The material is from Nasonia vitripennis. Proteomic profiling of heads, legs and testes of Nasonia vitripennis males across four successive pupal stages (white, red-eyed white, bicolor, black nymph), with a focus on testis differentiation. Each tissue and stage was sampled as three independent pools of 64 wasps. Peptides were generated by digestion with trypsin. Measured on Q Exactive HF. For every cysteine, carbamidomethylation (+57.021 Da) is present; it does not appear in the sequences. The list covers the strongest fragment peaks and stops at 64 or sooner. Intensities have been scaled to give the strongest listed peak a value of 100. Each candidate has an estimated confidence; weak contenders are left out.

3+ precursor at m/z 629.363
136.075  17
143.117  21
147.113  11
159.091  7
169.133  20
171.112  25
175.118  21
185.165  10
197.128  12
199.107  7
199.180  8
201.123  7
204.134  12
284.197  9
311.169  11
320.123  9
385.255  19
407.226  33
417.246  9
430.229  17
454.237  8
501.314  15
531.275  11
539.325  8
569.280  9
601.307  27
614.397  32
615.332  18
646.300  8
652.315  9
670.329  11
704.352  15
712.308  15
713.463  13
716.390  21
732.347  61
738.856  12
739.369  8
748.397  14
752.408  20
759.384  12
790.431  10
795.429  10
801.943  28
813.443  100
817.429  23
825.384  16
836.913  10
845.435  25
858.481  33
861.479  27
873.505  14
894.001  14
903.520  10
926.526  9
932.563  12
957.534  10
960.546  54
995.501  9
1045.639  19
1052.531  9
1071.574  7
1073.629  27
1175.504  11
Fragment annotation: no ion series assigned
Likeliest peptide: unknown